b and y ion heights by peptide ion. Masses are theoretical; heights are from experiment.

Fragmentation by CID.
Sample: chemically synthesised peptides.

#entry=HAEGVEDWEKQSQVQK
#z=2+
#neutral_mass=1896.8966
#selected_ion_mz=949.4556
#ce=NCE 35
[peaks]
275.171, 2 (y2)
338.146, 6 (b3)
374.240, 9 (y3)
395.167, 5 (b4)
494.236, 21 (b5)
502.298, 7 (y4)
527.217, 1 (b9(2+))
580.807, 2 (y9(2+))
589.330, 22 (y5)
591.265, 2 (b10(2+))
623.278, 26 (b6)
638.320, 4 (y10(2+))
655.294, 4 (b11(2+))
702.841, 4 (y11(2+))
717.389, 20 (y6)
738.305, 86 (b7)
752.376, 2 (y12(2+))
780.886, 11 (y13(2+))
812.374, 12 (b14(2+))
845.408, 94 (y14(2+))
845.484, 94 (y7)
876.403, 42 (b15(2+))
880.926, 38 (y15(2+))
924.385, 29 (b8)
974.527, 25 (y8)
1053.427, 56 (b9)
1160.606, 100 (y9)
1181.522, 22 (b10)
1275.633, 39 (y10)
1309.581, 9 (b11)
1396.613, 7 (b12)
1404.675, 43 (y11)
1524.671, 18 (b13)
1560.765, 44 (y13)
1623.740, 30 (b14)
1689.808, 26 (y14)
1751.798, 1 (b15)
1760.845, 3 (y15)

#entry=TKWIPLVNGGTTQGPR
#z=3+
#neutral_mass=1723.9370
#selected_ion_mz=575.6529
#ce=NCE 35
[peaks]
175.119, 1 (y1)
229.130, 1 (y4(2+))
230.150, 5 (b2)
265.160, 1 (b4(2+))
272.172, 4 (y2)
279.653, 3 (y5(2+))
329.193, 13 (y3)
330.177, 5 (y6(2+))
358.688, 3 (y7(2+))
370.229, 2 (b6(2+))
387.199, 4 (y8(2+))
416.229, 3 (b3)
419.763, 17 (b7(2+))
444.220, 50 (y9(2+))
457.252, 7 (y4)
476.784, 12 (b8(2+))
493.754, 8 (y10(2+))
505.295, 7 (b9(2+))
529.313, 58 (b4)
533.806, 5 (b10(2+))
550.296, 6 (y11(2+))
558.299, 34 (y5)
584.330, 1 (b11(2+))
598.823, 100 (y12(2+))
626.366, 3 (b5)
634.854, 4 (b12(2+))
655.365, 2 (y13(2+))
659.347, 5 (y6)
698.883, 11 (b13(2+))
716.369, 14 (y7)
727.394, 7 (b14(2+))
739.450, 21 (b6)
748.404, 10 (y14(2+))
773.390, 8 (y8)
812.452, 1 (y15(2+))
838.519, 22 (b7)
887.433, 15 (y9)
952.561, 5 (b8)
986.501, 1 (y10)
1009.583, 1 (b9)
1066.604, 1 (b10)
1099.585, 1 (y11)
1167.652, 1 (b11)
1196.638, 1 (y12)
1268.700, 1 (b12)

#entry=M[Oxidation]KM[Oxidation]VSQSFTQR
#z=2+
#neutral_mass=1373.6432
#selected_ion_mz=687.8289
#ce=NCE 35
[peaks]
276.138, 24 (b2)
303.178, 5 (y2)
305.140, 1 (b5(2+))
319.666, 1 (y5(2+))
369.170, 1 (b6(2+))
404.225, 24 (y3)
423.173, 13 (b3)
427.212, 1 (y7(2+))
486.220, 1 (b8(2+))
522.241, 17 (b4)
536.744, 1 (b9(2+))
550.264, 4 (y9(2+))
551.294, 21 (y4)
600.773, 1 (b10(2+))
609.273, 10 (b5)
614.311, 13 (y10(2+))
638.326, 55 (y5)
737.332, 9 (b6)
766.384, 29 (y6)
824.364, 5 (b7)
853.416, 100 (y7)
952.485, 72 (y8)
971.432, 8 (b8)
1072.480, 4 (b9)
1099.520, 69 (y9)
1200.539, 6 (b10)
1227.615, 2 (y10)

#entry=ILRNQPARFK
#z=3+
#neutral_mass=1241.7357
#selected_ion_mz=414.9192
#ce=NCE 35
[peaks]
147.113, 8 (y1)
147.594, 1 (y2(2+))
192.142, 1 (b3(2+))
227.175, 8 (b2)
249.163, 4 (b4(2+))
261.163, 1 (y4(2+))
294.181, 2 (y2)
309.690, 46 (y5(2+))
313.193, 21 (b5(2+))
361.719, 3 (b6(2+))
383.277, 7 (b3)
397.238, 5 (b7(2+))
430.741, 1 (y7(2+))
450.282, 9 (y3)
475.288, 7 (b8(2+))
497.319, 12 (b4)
508.791, 86 (y8(2+))
521.319, 22 (y4)
548.822, 76 (b9(2+))
565.333, 100 (y9(2+))
618.372, 83 (y5)
625.378, 30 (b5)
746.431, 1 (y6)
793.468, 1 (b7)
949.569, 1 (b8)

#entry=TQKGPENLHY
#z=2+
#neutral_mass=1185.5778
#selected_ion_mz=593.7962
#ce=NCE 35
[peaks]
182.081, 3 (y1)
230.114, 33 (b2)
319.140, 19 (y2)
321.166, 1 (b6(2+))
338.158, 1 (y5(2+))
358.208, 11 (b3)
378.188, 1 (b7(2+))
386.685, 1 (y6(2+))
415.196, 12 (y7(2+))
415.230, 12 (b4)
432.224, 5 (y3)
479.243, 70 (y8(2+))
503.259, 93 (b9(2+))
512.283, 30 (b5)
543.272, 5 (y9(2+))
546.267, 11 (y4)
641.325, 7 (b6)
675.310, 2 (y5)
755.368, 5 (b7)
772.362, 18 (y6)
829.384, 100 (y7)
868.452, 16 (b8)
957.479, 48 (y8)
1005.511, 2 (b9)

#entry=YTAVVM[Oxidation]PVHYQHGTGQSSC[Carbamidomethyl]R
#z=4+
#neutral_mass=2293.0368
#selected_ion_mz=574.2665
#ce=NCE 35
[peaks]
175.119, 1 (y1)
265.118, 7 (b2)
319.140, 1 (y5(2+))
336.155, 1 (b3)
347.650, 1 (y6(2+))
373.165, 1 (y10(3+))
398.174, 1 (y7(2+))
422.182, 1 (y3)
426.685, 1 (y8(2+))
435.224, 2 (b4)
473.206, 1 (y12(3+))
481.568, 1 (b12(3+))
495.215, 1 (y9(2+))
500.575, 1 (b13(3+))
506.229, 1 (y13(3+))
507.758, 1 (b9(2+))
509.214, 1 (y4)
534.257, 1 (b14(3+))
534.292, 1 (b5)
538.579, 2 (y14(3+))
559.244, 3 (y10(2+))
587.591, 3 (y15(3+))
589.289, 1 (b10(2+))
595.951, 1 (b16(3+))
637.272, 1 (y5)
640.775, 1 (y11(2+))
653.972, 16 (b18(3+))
677.316, 100 (y18(3+))
681.328, 1 (b6)
694.294, 1 (y6)
707.316, 1 (b19(3+))
709.305, 1 (y12(2+))
721.848, 1 (b12(2+))
758.839, 1 (y13(2+))
795.341, 1 (y7)
807.366, 4 (y14(2+))
852.363, 1 (y8)
877.449, 1 (b8)
880.883, 1 (y15(2+))
930.417, 1 (y16(2+))
979.952, 1 (y17(2+))
980.455, 1 (b18(2+))
989.422, 1 (y9)
1280.544, 1 (y11)

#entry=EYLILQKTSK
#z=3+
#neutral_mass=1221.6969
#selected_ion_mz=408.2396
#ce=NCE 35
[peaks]
147.113, 1 (y1)
168.100, 1 (y3(2+))
232.147, 1 (y4(2+))
234.145, 1 (y2)
293.113, 1 (b2)
296.177, 2 (y5(2+))
335.193, 1 (y3)
352.719, 100 (y6(2+))
409.261, 13 (y7(2+))
463.287, 2 (y4)
465.803, 12 (y8(2+))
495.287, 1 (b8(2+))
519.281, 1 (b4)
591.346, 5 (y5)
632.365, 1 (b5)
704.430, 1 (y6)
760.424, 1 (b6)

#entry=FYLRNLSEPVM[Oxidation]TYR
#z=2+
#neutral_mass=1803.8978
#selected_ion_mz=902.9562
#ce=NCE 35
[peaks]
311.139, 2 (b2)
338.182, 5 (y2)
424.223, 1 (b3)
439.230, 5 (y3)
456.218, 1 (y7(2+))
499.734, 1 (y8(2+))
512.267, 1 (b8(2+))
556.276, 1 (y9(2+))
580.324, 14 (b4)
586.265, 4 (y4)
613.298, 1 (y10(2+))
685.334, 1 (y5)
691.348, 3 (y11(2+))
694.367, 7 (b5)
734.369, 3 (b12(2+))
747.890, 2 (y12(2+))
782.387, 56 (y6)
807.451, 4 (b6)
829.422, 6 (y13(2+))
894.483, 86 (b7)
911.429, 2 (y7)
998.461, 13 (y8)
1023.526, 100 (b8)
1111.545, 9 (y9)
1120.579, 2 (b9)
1219.647, 10 (b10)
1225.588, 15 (y10)
1366.682, 5 (b11)
1467.730, 2 (b12)
1630.793, 10 (b13)

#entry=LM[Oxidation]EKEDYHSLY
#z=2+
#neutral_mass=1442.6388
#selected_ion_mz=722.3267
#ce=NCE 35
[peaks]
261.127, 7 (b2)
295.165, 4 (y2)
324.157, 1 (b5(2+))
381.671, 1 (b6(2+))
382.197, 3 (y3)
390.169, 7 (b3)
399.177, 1 (y6(2+))
463.202, 1 (b7(2+))
518.264, 4 (b4)
519.256, 16 (y4)
527.746, 1 (y8(2+))
531.732, 32 (b8(2+))
575.248, 88 (b9(2+))
592.267, 3 (y9(2+))
631.790, 100 (b10(2+))
647.307, 10 (b5)
665.785, 12 (y10(2+))
682.320, 38 (y5)
762.334, 56 (b6)
797.346, 5 (y6)
925.397, 15 (b7)
926.389, 12 (y7)
1054.484, 8 (y8)
1062.456, 25 (b8)
1149.488, 7 (b9)
1183.527, 15 (y9)
1262.572, 1 (b10)
1330.562, 1 (y10)